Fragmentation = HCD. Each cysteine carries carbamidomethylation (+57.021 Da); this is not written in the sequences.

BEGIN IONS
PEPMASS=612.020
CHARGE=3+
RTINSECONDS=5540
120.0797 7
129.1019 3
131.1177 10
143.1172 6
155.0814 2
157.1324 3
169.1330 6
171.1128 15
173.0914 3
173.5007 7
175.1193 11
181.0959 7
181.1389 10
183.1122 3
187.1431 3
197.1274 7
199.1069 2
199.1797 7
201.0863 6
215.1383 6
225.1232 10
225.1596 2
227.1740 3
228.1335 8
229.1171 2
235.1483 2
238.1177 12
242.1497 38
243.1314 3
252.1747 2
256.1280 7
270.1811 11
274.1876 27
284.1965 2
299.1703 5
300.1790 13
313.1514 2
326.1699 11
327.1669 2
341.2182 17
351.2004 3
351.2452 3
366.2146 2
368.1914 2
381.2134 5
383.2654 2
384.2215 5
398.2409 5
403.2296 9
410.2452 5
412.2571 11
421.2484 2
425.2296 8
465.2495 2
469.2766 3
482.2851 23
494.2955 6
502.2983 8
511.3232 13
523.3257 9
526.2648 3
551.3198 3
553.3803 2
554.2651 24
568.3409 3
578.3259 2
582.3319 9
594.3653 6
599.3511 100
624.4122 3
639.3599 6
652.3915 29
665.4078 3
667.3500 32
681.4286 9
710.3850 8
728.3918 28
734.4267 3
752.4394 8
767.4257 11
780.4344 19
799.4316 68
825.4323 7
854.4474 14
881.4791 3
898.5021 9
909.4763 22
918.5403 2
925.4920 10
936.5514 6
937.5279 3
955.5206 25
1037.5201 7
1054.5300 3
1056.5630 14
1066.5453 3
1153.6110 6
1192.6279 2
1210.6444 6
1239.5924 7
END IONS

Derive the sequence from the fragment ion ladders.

Precursor neutral mass is 1833.038 Da (m/z 612.020, charge state 3+).

y ions, from the C-terminus, starting at water plus a proton (19.018):
y1 175.1193: +156.1015 = R
y2 274.1876: +99.0683 = V
y3 403.2296: +129.0420 = E
y4 502.2983: +99.0687 = V
y5 599.3511: +97.0528 = P
y6 728.3918: +129.0407 = E
y7 799.4316: +71.0398 = A
y8 898.5021: +99.0705 = V
y9 955.5206: +57.0185 = G
y10 1056.5630: +101.0424 = T
y11 1153.6110: +97.0480 = P
y12 1210.6444: +57.0334 = G
The whole peptide (MH+) lies 623.40 above the last y ion, matching an unassigned stretch

b series, reading in from the N-terminus, initial value a proton (1.007):
b2 242.1497: +241.1424 = a gap that fits L/I + Q (order open)
b3 341.2182: +99.0685 = V
b4 412.2571: +71.0389 = A
b5 511.3232: +99.0661 = V
b6 624.4122: +113.0890 = L/I
b7 681.4286: +57.0164 = G
b ion 936.5514: +255.1228 = an unassigned stretch

What the steps support is [241.1424]VAVLGPTGVAEPVEVR; they leave the rest open. Each L may be isoleucine.

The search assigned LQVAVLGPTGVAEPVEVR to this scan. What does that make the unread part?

241.1424 Da is LQ, whose residues add up to 241.143.
Total: 1833.036 Da calculated, 1833.038 Da from the precursor.

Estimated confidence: 0.99
Assigned peaks: [(599.3511, "y5"), (799.4316, "y7"), (242.1497, "b2"), (728.3918, "y6"), (274.1876, "y2"), (955.5206, "y9"), (341.2182, "b3"), (171.1128, "internal VA"), (1056.5630, "y10"), (300.1790, "y5 2+"), (511.3232, "b5"), (238.1177, "internal GPT-H2O"), (270.1811, "internal VAV"), (412.2571, "b4"), (326.1699, "internal EPV"), (175.1193, "y1"), (225.1232, "b2-NH3"), (403.2296, "y3"), (898.5021, "y8"), (681.4286, "b7"), (710.3850, "y6-H2O"), (228.1335, "internal QV"), (502.2983, "y4"), (256.1280, "internal GPT"), (197.1274, "internal PV"), (181.0959, "internal PT-H2O"), (143.1172, "internal VA-CO"), (494.2955, "b5-NH3"), (1210.6444, "y12"), (201.0863, "internal AE"), (1153.6110, "y11"), (936.5514, "b10"), (169.1330, "internal PV-CO"), (299.1703, "internal QVA"), (398.2409, "internal QVAV"), (173.0914, "internal AE-CO"), (624.4122, "b6"), (881.4791, "y8-NH3"), (1192.6279, "y12-H2O"), (155.0814, "internal GP"), (229.1171, "internal VE"), (199.1069, "internal PT"), (383.2654, "internal VAVL"), (918.5403, "b10-H2O"), (313.1514, "internal GPTG"), (284.1965, "internal AVL")]